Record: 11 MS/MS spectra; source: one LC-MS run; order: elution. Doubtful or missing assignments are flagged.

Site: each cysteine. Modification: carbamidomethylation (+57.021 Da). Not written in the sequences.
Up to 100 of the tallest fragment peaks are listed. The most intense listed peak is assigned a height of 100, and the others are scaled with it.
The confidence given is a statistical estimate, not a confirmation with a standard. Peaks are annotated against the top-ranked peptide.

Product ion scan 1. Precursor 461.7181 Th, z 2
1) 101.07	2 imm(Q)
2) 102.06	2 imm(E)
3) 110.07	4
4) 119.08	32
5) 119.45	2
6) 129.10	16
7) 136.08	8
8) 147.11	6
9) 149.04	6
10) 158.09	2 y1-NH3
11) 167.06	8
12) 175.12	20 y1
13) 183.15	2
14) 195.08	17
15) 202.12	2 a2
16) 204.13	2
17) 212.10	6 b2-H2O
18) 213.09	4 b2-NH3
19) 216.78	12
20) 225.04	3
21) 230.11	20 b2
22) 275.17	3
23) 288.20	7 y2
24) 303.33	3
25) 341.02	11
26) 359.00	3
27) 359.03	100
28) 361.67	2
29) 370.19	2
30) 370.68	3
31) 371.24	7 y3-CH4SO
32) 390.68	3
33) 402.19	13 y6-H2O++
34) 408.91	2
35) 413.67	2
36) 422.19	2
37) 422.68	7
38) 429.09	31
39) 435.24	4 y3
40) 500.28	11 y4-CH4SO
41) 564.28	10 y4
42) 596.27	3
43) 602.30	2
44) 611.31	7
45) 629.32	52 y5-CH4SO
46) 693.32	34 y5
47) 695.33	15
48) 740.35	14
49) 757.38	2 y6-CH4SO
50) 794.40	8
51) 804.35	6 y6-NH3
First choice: TQEEM[Oxidation]LR - 0.99

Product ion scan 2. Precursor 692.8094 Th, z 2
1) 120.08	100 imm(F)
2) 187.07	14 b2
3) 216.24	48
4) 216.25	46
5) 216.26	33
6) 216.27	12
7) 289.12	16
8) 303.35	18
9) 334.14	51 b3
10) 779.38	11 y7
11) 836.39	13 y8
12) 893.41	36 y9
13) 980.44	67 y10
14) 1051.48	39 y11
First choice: DAFASGGSTGYSHK - 0.90

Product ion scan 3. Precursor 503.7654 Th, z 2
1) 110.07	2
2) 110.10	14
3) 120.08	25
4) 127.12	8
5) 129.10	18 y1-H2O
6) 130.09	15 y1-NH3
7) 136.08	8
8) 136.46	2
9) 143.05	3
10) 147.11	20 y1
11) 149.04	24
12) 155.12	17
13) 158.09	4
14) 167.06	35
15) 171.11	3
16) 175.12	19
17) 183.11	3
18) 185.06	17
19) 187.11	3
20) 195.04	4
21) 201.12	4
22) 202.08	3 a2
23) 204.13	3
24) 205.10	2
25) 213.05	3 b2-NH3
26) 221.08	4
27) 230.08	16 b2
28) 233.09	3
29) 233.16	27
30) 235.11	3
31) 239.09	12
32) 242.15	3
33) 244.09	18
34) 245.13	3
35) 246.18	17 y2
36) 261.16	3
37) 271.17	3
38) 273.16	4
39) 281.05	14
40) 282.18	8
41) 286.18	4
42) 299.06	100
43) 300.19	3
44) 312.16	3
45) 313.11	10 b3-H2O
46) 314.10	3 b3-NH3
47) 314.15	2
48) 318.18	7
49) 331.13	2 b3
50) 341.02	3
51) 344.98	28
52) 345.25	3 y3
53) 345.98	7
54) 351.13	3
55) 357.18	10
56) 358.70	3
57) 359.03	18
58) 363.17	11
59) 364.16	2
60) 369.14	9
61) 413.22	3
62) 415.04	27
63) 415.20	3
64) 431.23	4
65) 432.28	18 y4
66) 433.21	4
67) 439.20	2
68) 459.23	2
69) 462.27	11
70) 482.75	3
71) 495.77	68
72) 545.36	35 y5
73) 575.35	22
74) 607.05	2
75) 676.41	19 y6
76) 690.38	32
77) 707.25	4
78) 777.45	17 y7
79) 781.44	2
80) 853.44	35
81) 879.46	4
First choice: DNTMLSVVK - 0.65 or DNTMISVVK - 0.30

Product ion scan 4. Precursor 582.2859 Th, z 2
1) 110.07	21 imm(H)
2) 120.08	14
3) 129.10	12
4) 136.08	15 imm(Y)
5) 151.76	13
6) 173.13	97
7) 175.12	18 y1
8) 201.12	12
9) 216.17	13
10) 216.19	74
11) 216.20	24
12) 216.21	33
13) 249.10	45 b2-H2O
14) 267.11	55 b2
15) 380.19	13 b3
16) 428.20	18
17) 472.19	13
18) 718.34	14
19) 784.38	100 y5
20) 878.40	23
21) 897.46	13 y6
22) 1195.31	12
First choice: EHIPYYWR - 0.90

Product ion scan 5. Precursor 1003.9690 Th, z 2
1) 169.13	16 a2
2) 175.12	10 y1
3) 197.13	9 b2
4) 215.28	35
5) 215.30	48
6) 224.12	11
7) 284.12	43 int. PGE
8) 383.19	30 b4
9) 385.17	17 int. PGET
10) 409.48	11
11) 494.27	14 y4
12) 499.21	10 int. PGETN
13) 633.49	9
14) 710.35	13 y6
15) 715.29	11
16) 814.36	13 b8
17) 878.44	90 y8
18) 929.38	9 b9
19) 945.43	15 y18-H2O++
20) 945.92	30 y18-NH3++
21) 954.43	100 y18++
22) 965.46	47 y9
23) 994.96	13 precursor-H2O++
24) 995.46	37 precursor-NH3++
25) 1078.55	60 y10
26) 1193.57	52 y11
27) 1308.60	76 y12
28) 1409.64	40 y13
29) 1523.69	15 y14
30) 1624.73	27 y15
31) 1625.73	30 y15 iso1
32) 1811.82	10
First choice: VPGETNTDDLSPASEAFTR - 0.99

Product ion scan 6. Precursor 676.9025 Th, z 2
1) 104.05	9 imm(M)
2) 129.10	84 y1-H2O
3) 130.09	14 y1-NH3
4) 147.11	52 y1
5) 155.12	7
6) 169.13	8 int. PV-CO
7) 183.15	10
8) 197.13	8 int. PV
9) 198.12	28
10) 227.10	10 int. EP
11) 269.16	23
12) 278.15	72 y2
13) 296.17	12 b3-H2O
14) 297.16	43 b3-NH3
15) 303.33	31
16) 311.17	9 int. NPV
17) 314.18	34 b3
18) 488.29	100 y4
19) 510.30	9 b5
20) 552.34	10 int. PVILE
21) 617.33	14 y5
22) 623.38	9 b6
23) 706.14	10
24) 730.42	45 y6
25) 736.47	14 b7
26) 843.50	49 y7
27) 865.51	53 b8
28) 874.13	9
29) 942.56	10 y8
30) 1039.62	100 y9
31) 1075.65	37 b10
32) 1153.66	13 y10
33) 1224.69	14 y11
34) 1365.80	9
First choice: KANPVILEPIMK - 0.99

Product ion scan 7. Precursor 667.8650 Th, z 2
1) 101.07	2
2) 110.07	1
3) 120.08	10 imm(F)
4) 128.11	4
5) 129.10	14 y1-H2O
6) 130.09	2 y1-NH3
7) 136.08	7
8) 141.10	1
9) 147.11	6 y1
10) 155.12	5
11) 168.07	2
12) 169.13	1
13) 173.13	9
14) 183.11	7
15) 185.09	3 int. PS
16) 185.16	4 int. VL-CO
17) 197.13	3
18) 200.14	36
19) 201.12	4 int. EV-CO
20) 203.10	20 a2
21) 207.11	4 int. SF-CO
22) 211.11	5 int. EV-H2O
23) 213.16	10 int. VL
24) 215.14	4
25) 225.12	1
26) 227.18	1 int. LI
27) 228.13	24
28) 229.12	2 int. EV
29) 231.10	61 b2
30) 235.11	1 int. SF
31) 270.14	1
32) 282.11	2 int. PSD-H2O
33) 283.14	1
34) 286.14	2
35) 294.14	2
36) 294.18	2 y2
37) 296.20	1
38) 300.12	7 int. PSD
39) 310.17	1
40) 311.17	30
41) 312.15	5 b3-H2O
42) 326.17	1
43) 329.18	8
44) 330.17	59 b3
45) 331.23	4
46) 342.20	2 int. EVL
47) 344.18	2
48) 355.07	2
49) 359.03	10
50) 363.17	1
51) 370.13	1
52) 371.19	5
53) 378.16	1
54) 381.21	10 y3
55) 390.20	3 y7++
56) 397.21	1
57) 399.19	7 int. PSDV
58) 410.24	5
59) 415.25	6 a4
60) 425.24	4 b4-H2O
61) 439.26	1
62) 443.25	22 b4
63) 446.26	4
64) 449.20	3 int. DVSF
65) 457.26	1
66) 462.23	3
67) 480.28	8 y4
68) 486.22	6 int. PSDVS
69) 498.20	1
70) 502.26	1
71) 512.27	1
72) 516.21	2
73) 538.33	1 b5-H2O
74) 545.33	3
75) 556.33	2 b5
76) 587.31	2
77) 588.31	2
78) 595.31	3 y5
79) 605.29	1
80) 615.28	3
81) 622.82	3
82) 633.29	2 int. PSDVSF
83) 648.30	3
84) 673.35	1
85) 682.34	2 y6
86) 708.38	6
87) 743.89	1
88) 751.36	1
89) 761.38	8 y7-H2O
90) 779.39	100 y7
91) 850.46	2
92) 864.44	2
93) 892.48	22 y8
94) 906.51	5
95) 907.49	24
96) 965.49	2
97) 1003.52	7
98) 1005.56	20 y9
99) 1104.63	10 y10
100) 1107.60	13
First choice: TEVLIPSDVSFK - 0.99

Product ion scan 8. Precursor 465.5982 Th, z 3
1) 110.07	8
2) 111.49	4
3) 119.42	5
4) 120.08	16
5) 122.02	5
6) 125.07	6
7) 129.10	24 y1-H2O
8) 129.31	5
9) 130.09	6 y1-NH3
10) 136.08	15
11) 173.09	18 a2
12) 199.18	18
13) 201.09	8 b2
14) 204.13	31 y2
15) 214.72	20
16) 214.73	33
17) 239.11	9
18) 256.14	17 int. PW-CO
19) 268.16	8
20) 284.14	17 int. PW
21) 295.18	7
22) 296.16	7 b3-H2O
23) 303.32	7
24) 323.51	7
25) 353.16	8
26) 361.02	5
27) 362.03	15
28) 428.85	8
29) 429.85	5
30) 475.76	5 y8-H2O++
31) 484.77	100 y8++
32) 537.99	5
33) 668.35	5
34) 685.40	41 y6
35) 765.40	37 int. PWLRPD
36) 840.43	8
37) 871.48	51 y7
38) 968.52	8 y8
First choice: EAIIPWLRPDGK - 0.90

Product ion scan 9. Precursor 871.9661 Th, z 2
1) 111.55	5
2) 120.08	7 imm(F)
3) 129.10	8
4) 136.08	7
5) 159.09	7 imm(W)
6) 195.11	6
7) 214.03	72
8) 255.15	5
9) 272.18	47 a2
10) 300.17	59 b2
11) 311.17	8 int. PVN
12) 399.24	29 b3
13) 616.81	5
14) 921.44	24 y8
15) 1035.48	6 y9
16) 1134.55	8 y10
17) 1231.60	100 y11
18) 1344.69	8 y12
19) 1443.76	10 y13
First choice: WIVLPVNPSAEQFSR - 0.90

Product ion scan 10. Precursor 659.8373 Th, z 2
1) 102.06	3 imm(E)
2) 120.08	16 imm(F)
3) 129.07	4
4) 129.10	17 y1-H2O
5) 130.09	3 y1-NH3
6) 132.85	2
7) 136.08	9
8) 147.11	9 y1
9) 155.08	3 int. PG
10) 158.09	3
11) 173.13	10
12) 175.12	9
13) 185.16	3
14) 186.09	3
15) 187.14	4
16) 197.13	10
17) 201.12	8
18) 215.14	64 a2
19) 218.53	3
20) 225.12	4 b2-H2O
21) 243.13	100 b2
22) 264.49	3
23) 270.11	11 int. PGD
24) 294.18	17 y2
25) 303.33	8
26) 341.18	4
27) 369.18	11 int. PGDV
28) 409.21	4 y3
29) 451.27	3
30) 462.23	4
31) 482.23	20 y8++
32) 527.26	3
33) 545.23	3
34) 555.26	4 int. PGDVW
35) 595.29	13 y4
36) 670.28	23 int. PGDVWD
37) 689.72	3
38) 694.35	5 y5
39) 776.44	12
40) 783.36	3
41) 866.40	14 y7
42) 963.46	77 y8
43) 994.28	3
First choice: LEIPGDVWDFK - 0.99

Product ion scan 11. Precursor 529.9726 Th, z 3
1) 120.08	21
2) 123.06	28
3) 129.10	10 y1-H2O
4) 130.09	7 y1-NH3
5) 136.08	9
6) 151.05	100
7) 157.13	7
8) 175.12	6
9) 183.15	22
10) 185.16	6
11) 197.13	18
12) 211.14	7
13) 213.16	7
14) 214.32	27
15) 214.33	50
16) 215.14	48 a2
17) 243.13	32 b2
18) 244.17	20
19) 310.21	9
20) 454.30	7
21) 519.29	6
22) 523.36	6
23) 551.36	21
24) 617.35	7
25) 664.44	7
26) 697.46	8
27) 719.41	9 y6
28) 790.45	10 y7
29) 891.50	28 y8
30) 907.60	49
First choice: ELIEIVTAIEAMKK - 0.90

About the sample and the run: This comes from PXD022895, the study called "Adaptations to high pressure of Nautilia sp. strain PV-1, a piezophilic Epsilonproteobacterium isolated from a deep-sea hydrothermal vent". Organism of origin: Nautilia sp. PV-1. The proteins were cleaved with trypsin. Instrument of acquisition: Q Exactive HF.